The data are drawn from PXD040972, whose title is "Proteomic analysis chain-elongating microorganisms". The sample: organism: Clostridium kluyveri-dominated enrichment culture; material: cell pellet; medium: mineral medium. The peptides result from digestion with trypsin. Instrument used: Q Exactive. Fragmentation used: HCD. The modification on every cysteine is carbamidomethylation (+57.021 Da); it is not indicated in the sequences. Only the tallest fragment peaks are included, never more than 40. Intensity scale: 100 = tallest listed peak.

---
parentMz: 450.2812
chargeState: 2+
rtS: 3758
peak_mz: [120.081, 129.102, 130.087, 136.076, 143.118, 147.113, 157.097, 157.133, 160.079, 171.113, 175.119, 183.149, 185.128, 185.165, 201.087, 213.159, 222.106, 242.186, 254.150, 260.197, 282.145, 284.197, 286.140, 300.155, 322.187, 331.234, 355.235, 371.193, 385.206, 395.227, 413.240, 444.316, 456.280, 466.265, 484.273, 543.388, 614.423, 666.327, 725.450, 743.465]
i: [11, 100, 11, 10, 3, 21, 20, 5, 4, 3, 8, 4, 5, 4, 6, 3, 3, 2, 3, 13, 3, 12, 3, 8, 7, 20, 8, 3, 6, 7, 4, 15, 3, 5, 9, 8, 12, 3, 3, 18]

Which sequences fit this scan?
GVEAVLAIK 0.99

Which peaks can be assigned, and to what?
129.10 [a2], 147.11 [y1], 157.10 [b2], 331.23 [y3], 743.47 [y7], 444.32 [y4], 260.20 [y2], 284.20 [int AVL], 614.42 [y6], 130.09 [y1-NH3], 543.39 [y5], 355.24 [int AVLA], 300.16 [int VEA], 201.09 [int EA], 185.13 [int LA], 157.13 [int LA-CO], 413.24 [int EAVL], 185.17 [int VL-CO], 213.16 [int VL], 282.15 [int VEA-H2O], 286.14 [b3], 725.45 [y7-H2O], 143.12 [int AV-CO], 171.11 [int AV], 242.19 [y2-H2O]